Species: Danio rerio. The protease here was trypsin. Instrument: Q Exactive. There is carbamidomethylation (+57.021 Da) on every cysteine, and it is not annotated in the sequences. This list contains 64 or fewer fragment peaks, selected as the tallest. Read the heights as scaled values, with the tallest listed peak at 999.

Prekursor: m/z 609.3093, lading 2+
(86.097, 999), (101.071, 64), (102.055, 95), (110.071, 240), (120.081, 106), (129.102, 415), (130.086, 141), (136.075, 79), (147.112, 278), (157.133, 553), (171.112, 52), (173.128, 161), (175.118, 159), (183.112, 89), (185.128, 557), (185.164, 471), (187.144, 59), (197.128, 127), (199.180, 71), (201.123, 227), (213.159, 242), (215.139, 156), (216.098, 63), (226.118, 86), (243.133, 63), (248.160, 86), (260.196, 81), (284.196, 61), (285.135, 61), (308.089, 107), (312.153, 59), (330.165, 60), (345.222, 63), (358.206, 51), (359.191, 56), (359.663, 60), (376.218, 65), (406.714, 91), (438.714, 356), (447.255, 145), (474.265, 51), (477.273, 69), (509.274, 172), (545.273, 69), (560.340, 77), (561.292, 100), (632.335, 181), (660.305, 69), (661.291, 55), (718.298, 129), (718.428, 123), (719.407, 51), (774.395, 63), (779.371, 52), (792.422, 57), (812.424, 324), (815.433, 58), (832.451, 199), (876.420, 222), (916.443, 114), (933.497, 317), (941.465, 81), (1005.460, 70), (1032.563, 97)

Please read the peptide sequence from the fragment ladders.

With m/z 609.3093 and charge 2+, the precursor has a neutral mass of 1216.604 Da.

Starting from water plus a proton (19.018), the y series reads from the C-terminus:
y1 175.118: +156.100 = R
y3 345.222: +170.104 = possibly A + V, or G + L/I
y4 474.265: +129.043 = E
y5 561.292: +87.027 = S
y6 632.335: +71.043 = A
y7 779.371: +147.036 = M(+15.99)
y8 876.420: +97.049 = P
y9 1005.460: +129.040 = E
Last y ion to MH+: 212.15 = possibly L/I + V

These singly charged ions give only part of the sequence: <212.15>EPM(+15.99)ASE<170.104>R.

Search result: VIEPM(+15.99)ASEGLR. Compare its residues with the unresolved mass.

VI accounts for the 212.15 gap (calc. 212.152).
GL accounts for the 170.104 gap (calc. 170.106).
Whole peptide: calculated 1216.612 Da, measured 1216.604.

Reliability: good, 90%
Assigned peaks:
86.10,Imm-L/I
185.16,a2
438.71,y8^2
812.42,y8-CH4SO
213.16,b2
876.42,y8
632.34,y6
175.12,y1
561.29,y5
102.06,Imm-E
406.71,y8-CH4SO^2
941.47,y9-CH4SO
1005.46,y9
345.22,y3
779.37,y7
474.27,y4
Looks chimeric with: ALVTNGTLAQTK (2+, m/z 608.85): y1 147.11, b2 185.13, y2 248.16, b3 284.20, y3 376.22, y4 447.26, y5 560.34, y8 832.45, y9 933.50, y10 1032.56